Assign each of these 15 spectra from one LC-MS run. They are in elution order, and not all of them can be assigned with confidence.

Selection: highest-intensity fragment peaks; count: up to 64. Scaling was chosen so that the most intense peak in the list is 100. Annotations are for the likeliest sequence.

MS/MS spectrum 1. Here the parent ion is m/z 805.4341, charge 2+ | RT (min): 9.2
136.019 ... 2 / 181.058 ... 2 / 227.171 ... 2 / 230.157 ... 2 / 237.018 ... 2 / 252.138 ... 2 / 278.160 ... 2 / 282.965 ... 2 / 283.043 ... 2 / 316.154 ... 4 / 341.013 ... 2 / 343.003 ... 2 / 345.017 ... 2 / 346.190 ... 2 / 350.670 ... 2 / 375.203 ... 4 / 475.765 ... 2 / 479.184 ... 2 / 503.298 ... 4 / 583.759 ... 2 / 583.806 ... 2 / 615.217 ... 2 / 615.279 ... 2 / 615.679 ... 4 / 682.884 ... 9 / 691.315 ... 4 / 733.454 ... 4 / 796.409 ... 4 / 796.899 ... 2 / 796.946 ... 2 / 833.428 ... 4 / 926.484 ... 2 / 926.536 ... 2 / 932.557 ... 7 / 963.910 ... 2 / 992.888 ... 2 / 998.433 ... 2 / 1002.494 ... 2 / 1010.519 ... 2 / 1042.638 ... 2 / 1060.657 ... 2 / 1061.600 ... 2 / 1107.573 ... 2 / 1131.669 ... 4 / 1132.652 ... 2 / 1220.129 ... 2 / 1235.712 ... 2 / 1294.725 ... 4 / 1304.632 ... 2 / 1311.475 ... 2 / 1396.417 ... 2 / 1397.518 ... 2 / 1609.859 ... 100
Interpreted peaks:
1609.859 precursor
932.557 y8
316.154 b3
375.203 y3
503.298 y4
1131.669 y10
1294.725 y11
1107.573 b10
Suggested sequence: ESVYAQSITKKPMK (medium); or ESVYAQSLTKKPMK (very low)
Observed mass: 1608.854 Da

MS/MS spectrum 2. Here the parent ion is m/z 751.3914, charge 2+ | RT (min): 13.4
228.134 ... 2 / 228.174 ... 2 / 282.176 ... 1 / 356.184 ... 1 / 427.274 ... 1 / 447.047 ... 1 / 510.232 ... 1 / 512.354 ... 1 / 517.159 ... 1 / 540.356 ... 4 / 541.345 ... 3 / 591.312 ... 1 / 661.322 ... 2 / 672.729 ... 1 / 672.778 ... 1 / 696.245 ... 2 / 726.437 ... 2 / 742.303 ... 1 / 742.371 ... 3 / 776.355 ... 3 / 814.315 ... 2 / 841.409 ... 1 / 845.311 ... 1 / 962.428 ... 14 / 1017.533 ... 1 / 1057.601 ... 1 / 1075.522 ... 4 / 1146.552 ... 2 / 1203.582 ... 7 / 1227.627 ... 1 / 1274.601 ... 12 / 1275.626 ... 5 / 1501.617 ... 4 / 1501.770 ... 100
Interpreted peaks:
962.428 y8
1274.601 y11
1203.582 y10
540.356 b5
1075.522 y9
776.355 y7
726.437 b6
228.174 b2
661.322 y6
282.176 b3-NH3
427.274 b4
591.312 b11-NH3++
Suggested sequence: VKAQIWDTAGQER (high)
Modifications: none | Chemical formula: C65H104N20O21 | Intensity explained: 28% | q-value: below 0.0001 | Observed mass: 1500.768 Da

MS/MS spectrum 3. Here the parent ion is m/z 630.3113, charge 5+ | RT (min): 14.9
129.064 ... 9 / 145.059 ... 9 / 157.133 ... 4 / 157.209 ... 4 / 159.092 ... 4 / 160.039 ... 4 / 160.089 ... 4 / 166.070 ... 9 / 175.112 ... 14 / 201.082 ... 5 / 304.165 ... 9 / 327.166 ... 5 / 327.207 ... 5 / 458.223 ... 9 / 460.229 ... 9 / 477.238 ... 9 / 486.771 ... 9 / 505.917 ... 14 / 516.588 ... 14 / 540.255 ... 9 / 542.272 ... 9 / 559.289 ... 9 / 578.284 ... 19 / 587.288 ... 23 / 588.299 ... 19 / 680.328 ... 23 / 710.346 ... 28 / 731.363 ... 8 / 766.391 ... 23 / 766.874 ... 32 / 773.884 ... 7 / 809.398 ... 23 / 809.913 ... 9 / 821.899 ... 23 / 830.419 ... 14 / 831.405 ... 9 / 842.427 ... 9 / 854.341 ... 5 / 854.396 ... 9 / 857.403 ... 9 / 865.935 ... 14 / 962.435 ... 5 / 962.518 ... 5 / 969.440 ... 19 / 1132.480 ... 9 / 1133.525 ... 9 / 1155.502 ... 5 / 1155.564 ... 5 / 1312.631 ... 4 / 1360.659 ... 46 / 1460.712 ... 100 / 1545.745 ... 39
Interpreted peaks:
1460.712 y15
1545.745 b15
680.328 y14++
587.288 b11++
766.391 y16++
821.899 y18-NH3++
578.284 b11-H2O++
588.299 y6
969.440 b9-H2O
830.419 y18++
865.935 y19++
842.427 y8-NH3
857.403 y19-NH3++
486.771 y9++
542.272 y10-H2O++
1155.564 b11-H2O
Suggested sequence: VETHNHPTAVSPFAGAATGSGGEIRDEGAVGR (fairly high)
Modifications: none | Chemical formula: C132H207N43O47 | Intensity explained: 49% | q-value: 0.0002 | Observed mass: 3146.520 Da

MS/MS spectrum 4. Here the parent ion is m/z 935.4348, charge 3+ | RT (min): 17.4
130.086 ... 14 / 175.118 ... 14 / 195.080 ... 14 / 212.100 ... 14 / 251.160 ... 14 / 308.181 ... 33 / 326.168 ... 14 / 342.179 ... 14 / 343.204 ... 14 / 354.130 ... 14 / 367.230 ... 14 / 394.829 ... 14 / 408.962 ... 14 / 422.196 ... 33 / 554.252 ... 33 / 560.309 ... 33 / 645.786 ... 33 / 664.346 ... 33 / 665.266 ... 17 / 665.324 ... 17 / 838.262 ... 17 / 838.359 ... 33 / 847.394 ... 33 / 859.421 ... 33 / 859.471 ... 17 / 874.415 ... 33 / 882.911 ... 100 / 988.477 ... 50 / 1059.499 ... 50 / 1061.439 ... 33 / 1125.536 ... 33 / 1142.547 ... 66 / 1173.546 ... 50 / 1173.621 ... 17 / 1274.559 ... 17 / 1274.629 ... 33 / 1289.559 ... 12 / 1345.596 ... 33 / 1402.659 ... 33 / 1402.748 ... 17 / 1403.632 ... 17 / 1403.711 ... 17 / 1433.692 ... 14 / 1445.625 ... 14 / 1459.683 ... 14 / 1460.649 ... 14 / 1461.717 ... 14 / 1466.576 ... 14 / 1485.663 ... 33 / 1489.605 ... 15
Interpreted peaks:
1173.546 y11
988.477 y9
1059.499 y10
664.346 b6
847.394 b8-H2O
859.421 y8
1402.659 b12
130.086 y1-NH3
342.179 int. NNL
1459.683 b13
1289.559 b11
Suggested sequence: GHLENISNNYM[Oxidation]IGATNAENGEANNLK (fairly high)
Modifications: oxidation on M11 | Chemical formula: C115H182N36O44S | Intensity explained: 26% | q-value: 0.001 | Observed mass: 2803.283 Da

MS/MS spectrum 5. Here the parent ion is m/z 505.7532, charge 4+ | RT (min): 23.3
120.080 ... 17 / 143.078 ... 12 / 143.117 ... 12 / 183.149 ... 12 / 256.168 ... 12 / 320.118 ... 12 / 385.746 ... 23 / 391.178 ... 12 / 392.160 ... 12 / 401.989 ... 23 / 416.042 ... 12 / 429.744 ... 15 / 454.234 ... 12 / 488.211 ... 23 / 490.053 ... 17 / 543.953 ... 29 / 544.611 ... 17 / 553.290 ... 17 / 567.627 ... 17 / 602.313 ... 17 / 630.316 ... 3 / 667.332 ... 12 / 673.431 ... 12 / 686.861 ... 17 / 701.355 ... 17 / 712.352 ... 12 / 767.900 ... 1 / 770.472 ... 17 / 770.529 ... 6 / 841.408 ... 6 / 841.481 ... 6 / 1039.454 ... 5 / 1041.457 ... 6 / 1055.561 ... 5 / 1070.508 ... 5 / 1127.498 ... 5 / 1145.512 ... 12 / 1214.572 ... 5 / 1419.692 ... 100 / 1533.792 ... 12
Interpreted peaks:
1419.692 y12
543.953 y14+++
488.211 b5
120.080 Imm-F
567.627 y15+++
602.313 y10++
429.744 y7++
320.118 b3
Suggested sequence: DGFAPISEVMDGRNDRIK (fairly high)
Modifications: none | Chemical formula: C85H138N26O29S | Intensity explained: 39% | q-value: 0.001 | Observed mass: 2018.984 Da

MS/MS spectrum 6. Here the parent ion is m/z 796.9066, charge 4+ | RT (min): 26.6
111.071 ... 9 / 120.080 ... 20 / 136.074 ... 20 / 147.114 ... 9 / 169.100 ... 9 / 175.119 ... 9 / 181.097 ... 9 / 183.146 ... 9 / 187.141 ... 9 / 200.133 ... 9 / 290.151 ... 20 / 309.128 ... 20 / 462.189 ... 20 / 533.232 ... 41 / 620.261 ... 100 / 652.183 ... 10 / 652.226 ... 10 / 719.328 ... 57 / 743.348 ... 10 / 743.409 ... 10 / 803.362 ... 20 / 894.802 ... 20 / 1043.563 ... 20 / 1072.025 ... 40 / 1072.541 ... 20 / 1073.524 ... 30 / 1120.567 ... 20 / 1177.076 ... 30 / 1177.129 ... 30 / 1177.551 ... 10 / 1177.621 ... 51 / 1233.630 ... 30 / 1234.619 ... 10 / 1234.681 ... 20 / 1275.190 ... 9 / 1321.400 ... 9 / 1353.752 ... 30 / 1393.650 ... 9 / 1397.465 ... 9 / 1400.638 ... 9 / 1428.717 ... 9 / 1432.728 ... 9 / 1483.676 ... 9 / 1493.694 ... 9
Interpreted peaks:
620.261 y6
719.328 y7
1177.621 y22-NH3++
533.232 y5
1072.025 b19++
1177.129 y22-H2O++
1233.630 b22++
1353.752 y13
120.080 Imm-F
136.074 Imm-Y
290.151 y2
462.189 y4
1120.567 b20++
1234.619 y23-H2O++
175.119 y1
1428.717 b13-H2O
Suggested sequence: YVLEGHDKGVNYATFHPTLPLIVSAGDDR (fairly high)
Modifications: none | Chemical formula: C144H218N38O44 | Intensity explained: 59% | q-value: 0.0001 | Observed mass: 3183.597 Da

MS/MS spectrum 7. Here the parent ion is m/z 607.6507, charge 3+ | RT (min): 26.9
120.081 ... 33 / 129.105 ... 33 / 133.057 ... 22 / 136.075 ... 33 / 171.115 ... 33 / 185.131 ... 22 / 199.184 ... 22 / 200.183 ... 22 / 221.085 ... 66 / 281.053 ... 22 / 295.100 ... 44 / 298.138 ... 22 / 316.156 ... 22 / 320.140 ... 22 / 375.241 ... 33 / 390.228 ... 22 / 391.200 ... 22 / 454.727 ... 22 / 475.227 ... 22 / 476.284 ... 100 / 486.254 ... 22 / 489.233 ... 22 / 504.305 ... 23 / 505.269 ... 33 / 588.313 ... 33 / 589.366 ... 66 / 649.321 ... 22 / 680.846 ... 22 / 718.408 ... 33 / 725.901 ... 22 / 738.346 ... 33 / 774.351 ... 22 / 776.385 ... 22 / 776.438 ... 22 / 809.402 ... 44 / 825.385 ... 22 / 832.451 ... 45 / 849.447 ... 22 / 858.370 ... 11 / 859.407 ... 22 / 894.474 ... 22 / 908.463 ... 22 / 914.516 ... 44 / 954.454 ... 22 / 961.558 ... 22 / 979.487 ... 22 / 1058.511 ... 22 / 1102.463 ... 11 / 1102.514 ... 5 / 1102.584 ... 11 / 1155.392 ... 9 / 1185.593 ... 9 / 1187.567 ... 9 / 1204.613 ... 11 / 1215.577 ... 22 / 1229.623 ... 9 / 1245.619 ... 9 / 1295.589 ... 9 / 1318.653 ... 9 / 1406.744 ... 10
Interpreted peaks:
476.284 y4
589.366 y5
832.451 y8
136.075 Imm-Y
718.408 y6
391.200 int. IYN
1058.511 y10-NH3
Suggested sequence: LIYNLEDQGGELTSLR (fairly high)
Modifications: none | Chemical formula: C79H129N21O28 | Intensity explained: 21% | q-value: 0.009 | Observed mass: 1819.930 Da

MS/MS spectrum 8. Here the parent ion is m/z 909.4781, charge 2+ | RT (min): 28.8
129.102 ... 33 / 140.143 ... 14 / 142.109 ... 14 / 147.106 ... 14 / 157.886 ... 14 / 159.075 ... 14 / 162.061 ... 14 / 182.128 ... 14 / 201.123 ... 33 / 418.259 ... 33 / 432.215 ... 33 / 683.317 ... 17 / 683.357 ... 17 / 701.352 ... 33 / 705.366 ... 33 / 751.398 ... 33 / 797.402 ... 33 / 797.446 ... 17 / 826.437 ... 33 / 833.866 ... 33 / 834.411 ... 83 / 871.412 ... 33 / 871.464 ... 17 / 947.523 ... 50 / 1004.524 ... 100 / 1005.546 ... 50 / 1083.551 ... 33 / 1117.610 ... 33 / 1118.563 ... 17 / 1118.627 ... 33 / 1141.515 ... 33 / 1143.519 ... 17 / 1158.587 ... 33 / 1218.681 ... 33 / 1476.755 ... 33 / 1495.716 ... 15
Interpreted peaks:
1004.524 y10
834.411 y8
947.523 y9
129.102 y1-H2O
201.123 a2
418.259 y4
701.352 b7
705.366 y7
797.402 b8-NH3
1117.610 y11
1218.681 y12
1476.755 y15
871.464 b9
159.075 int. AS
Suggested sequence: IDLSGNTIGIEASEALSK (fairly high)
Modifications: none | Chemical formula: C77H132N20O30 | Intensity explained: 51% | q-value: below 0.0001 | Observed mass: 1816.942 Da

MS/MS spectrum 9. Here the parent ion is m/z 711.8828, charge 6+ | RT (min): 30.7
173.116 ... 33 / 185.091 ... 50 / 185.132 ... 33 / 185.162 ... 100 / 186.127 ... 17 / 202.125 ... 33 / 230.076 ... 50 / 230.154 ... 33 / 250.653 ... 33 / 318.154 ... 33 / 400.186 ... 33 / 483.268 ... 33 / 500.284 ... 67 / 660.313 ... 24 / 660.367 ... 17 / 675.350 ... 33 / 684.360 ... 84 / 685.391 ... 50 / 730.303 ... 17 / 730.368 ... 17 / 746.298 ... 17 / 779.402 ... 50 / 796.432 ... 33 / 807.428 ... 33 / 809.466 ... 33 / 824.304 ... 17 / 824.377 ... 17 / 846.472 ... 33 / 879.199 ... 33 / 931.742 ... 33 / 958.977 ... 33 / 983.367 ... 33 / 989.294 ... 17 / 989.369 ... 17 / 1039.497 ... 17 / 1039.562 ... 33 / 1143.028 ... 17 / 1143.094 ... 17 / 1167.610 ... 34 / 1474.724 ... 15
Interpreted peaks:
185.162 a2
684.360 y6
500.284 y4
779.402 y15++
1167.610 y11
809.466 b8-NH3
1039.562 y10
Suggested sequence: VLTTQVLADIVKQEAHGEFDTKTAIPGHVQQGGLPSPIDR (low)
Observed mass: 4265.253 Da

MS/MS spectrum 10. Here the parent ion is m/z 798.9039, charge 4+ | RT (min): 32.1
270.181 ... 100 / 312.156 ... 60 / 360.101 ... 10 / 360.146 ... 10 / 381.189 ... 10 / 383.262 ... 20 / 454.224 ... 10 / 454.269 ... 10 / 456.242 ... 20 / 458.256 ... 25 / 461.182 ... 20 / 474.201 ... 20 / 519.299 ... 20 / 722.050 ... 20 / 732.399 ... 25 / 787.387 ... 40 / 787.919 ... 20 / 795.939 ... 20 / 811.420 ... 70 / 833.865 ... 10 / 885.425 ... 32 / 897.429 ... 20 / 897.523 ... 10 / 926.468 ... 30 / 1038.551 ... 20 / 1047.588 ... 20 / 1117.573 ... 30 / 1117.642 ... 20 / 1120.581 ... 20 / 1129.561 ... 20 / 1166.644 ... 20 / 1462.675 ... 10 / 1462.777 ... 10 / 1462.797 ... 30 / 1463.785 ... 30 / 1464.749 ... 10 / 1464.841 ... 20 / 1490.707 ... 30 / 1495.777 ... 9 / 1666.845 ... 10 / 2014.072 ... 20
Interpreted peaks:
811.420 y7
885.425 b7
795.939 y14++
1038.551 y9
1129.561 b9
454.224 y8-H2O++
1462.777 y13
Suggested sequence: KWPQVDMPFSESGIQPDVIINPHAFPSR (low)
Observed mass: 3191.586 Da

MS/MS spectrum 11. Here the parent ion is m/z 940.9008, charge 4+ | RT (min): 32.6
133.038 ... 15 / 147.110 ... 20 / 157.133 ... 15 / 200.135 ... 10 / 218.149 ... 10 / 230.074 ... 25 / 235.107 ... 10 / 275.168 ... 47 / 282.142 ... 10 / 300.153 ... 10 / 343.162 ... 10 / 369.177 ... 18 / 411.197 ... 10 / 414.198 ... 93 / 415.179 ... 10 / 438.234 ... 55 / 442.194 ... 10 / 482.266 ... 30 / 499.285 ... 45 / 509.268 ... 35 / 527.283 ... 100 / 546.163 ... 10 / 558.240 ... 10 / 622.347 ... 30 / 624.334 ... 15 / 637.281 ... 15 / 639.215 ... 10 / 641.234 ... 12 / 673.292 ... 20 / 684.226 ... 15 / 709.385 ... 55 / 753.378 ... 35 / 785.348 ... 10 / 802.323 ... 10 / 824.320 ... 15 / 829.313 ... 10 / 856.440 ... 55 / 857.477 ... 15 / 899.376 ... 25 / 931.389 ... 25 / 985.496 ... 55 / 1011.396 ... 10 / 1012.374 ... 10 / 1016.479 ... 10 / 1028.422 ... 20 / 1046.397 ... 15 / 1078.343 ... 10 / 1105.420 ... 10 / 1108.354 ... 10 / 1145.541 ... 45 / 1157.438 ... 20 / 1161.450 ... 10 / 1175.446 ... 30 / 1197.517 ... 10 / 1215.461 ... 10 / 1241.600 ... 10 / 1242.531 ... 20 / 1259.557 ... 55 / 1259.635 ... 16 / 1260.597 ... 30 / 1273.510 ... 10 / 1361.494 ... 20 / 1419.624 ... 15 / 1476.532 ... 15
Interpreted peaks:
527.283 b5
414.198 b4
985.496 y9
1259.557 y11
438.234 y4
709.385 y7
856.440 y8
275.168 y3
1145.541 y10
499.285 a5
509.268 y5
753.378 b7
622.347 y6
147.110 y1
1242.531 y11-NH3
157.133 a2
624.334 b6
1419.624 y12
218.149 y2
235.107 int. SF
282.142 b3-H2O
300.153 b3
343.162 int. IDN
415.179 int. GEDL
Suggested sequence: AIDNIPEPPSFEDEEDEGEDLC[Carbamidomethyl]NC[Carbamidomethyl]EFSLAYGAK (high)
Modifications: carbamidomethylation on C22 and carbamidomethylation on C24 | Chemical formula: C160H234N38O63S2 | Intensity explained: 59% | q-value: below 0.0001 | Observed mass: 3759.574 Da

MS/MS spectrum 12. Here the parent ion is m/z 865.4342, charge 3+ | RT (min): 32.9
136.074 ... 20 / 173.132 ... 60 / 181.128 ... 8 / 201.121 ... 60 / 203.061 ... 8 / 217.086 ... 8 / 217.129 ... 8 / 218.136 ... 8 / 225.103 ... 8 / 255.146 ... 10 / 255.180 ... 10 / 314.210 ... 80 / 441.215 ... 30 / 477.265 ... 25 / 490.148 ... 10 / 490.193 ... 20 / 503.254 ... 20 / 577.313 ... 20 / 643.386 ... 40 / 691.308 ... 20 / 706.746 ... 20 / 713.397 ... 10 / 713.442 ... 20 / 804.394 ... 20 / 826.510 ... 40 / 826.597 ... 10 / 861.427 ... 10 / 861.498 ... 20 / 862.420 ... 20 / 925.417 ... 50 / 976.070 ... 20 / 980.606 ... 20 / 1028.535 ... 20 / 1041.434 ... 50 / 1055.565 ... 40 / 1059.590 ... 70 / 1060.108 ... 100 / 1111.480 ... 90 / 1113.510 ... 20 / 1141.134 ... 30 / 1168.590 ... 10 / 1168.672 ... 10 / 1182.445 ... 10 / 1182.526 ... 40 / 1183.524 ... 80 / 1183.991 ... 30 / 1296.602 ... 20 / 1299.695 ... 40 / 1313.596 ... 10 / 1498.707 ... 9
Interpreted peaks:
1111.480 y9
925.417 y7
1182.526 y10
826.510 b8
1055.565 b10
1299.695 b12
441.215 y3
136.074 Imm-Y
691.308 y5
Suggested sequence: SDIKVVAINDPFIAADYASYM[Oxidation]FK (fairly high)
Modifications: oxidation on M21 | Chemical formula: C120H180N26O36S | Intensity explained: 26% | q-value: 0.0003 | Observed mass: 2593.281 Da

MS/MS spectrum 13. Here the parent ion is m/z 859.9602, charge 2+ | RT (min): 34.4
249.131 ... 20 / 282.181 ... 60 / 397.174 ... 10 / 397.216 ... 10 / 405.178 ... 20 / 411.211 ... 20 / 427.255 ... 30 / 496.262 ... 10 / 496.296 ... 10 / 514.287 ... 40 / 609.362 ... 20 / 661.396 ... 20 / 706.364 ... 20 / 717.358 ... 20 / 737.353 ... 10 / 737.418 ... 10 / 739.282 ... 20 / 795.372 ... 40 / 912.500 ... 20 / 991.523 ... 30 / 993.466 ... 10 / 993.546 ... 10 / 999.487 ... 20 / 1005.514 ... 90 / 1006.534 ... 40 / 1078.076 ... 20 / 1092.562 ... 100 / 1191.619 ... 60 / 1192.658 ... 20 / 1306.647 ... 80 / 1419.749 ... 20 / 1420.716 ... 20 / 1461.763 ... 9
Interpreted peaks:
1092.562 y9
1005.514 y8
1306.647 y11
282.181 b3-H2O
1191.619 y10
795.372 y6
427.255 int. VIDV
609.362 b6-H2O
1419.749 y12
Suggested sequence: LSVIDVSPIFAEC[Carbamidomethyl]IR (fairly high)
Modifications: carbamidomethylation on C13 | Chemical formula: C77H127N19O23S | Intensity explained: 53% | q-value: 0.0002 | Observed mass: 1717.906 Da

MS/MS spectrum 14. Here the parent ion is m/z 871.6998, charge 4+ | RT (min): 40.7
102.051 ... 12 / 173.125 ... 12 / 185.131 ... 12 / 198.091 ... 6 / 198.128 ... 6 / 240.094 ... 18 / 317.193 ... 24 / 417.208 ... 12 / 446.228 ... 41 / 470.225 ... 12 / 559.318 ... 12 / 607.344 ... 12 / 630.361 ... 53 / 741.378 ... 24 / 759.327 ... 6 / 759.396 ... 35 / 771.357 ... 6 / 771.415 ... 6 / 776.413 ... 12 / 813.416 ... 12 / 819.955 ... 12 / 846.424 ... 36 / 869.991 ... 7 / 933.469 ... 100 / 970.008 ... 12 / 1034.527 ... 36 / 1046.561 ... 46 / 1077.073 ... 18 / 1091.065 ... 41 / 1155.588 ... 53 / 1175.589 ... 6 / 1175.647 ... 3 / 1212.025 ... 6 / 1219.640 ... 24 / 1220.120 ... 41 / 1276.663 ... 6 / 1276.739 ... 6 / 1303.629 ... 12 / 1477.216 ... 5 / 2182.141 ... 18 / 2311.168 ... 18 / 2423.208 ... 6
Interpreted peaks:
933.469 y9
630.361 y6
1155.588 b20++
1046.561 y10
446.228 y4
1091.065 b19++
1034.527 b18++
846.424 y8
759.396 y7
317.193 y3
741.378 b7-NH3
1219.640 b21++
970.008 b17++
559.318 y5
813.416 b21+++
1303.629 y12
1477.216 y26-NH3++
Suggested sequence: KKASVDEFPLC[Carbamidomethyl]IHLVSNELEQLSSEALEAAR (medium)
Observed mass: 3482.770 Da

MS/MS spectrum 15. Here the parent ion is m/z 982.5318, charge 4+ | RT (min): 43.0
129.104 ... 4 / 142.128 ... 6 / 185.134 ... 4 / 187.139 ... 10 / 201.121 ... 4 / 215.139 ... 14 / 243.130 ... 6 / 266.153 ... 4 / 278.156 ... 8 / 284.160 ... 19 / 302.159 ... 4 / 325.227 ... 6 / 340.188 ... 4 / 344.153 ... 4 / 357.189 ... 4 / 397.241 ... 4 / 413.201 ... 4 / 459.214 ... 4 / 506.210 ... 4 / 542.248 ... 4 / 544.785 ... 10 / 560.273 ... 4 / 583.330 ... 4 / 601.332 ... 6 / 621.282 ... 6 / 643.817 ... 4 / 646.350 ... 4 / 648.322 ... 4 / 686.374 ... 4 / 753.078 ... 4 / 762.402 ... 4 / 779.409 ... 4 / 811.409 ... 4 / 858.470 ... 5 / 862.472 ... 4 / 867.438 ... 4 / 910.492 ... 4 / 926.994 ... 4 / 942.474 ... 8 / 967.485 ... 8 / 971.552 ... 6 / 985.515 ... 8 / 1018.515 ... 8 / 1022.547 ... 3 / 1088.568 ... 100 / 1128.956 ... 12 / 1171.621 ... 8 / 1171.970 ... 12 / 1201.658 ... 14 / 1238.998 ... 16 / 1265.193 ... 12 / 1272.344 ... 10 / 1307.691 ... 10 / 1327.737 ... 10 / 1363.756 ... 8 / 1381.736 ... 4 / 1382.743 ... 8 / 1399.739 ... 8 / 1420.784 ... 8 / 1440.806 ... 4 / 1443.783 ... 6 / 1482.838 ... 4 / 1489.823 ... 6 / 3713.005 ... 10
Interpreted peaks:
1088.568 y9
284.160 b3-H2O
1201.658 y10
215.139 b2
3713.005 y31
544.785 y9++
1399.739 b12
278.156 y2
1171.621 y29+++
1363.756 b23++
601.332 y10++
621.282 y5
1489.823 y25++
129.104 y1-H2O
340.188 int. LPE
397.241 b4-H2O
753.078 b19+++
779.409 y13++
862.472 y7
926.994 b16++
1381.736 b12-H2O
1022.547 b26+++
Suggested sequence: ITSIEEIYLHSLPVKEYQIIDQLLPELKDEVMK (fairly high)
Modifications: none | Chemical formula: C180H292N40O55S | Intensity explained: 49% | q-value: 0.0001 | Observed mass: 3926.098 Da

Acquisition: Recorded for this sample: organism: Schwanniomyces etchellsii; strain: CECT 11406; material: yeast cells. Peptides were produced with trypsin as the protease. The spectra were recorded on TripleTOF 6600+.